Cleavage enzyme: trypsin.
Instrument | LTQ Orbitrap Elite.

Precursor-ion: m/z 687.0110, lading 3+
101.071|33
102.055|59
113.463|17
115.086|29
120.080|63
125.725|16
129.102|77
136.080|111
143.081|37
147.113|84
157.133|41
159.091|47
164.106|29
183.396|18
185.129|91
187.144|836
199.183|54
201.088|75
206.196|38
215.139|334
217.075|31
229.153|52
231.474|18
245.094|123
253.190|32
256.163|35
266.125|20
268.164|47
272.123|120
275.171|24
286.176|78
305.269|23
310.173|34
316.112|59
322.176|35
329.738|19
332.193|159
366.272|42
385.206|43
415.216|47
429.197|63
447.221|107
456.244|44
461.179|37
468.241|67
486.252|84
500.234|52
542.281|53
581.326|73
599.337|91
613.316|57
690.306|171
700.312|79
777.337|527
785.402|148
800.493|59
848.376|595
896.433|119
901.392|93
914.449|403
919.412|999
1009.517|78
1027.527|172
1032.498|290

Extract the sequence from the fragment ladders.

The precursor is at m/z 687.0110, its charge is 3+, and its neutral mass is 2058.011 Da.

Reading the y ions from the C-terminus, with water plus a proton (19.018) as the start:
y1 147.113: +128.095 = K
y2 275.171: +128.058 = Q
y3 332.193: +57.022 = G
y4 447.221: +115.028 = D
y6 690.306: +243.085 = possibly D + Q, or E + N, or G + W (order not shown)
y7 777.337: +87.031 = S
y8 848.376: +71.039 = A
y9 919.412: +71.036 = A
y10 1032.498: +113.086 = L/I
Difference between MH+ and the last y ion: 1026.52 = a stretch that the mass alone does not identify

Start at 1.007 (a proton) and follow the b series from the N-terminus:
b2 215.139: +214.132 = possibly L/I + T (order not shown)
b3 286.176: +71.037 = A
b4 415.216: +129.040 = E
b5 486.252: +71.036 = A
b6 599.337: +113.085 = L/I
b? 785.402: +186.065 = possibly W, or A + D, or E + G (order not shown)
b? 914.449: +129.047 = E
b? 1027.527: +113.078 = L/I

Combined: [214.132]AEAL[186.065]ELLAAS[243.085]DGQK. These steps give only the mass of each gap. I and L are not distinguished.

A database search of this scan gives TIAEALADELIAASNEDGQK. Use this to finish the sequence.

TI accounts for the 214.132 gap (calc. 214.132).
AD accounts for the 186.065 gap (calc. 186.064).
NE accounts for the 243.085 gap (calc. 243.086).
Calculated mass 2058.012 Da; observed 2058.011 Da.

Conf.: very high
Matched peaks:
* 101.071 = imm(Q)
* 102.055 = imm(E)
* 115.086 = AA-CO internal
* 129.102 = y1-H2O
* 143.081 = AA internal
* 147.113 = y1
* 157.133 = IA-CO internal
* 185.129 = IA internal
* 187.144 = a2
* 201.088 = AE internal
* 215.139 = b2
* 256.163 = ALA internal
* 268.164 = b3-H2O
* 272.123 = AEA internal
* 275.171 = y2
* 286.176 = b3
* 316.112 = ADE internal
* 332.193 = y3
* 385.206 = IAEA internal
* 415.216 = b4
* 429.197 = LADE internal
* 447.221 = y4
* 468.241 = b5-H2O
* 486.252 = b5
* 581.326 = b6-H2O
* 599.337 = b6
* 690.306 = y6
* 777.337 = y7
* 785.402 = b8
* 848.376 = y8
* 896.433 = b9-H2O
* 901.392 = y9-H2O
* 914.449 = b9
* 919.412 = y9
* 1009.517 = b10-H2O
* 1027.527 = b10
* 1032.498 = y10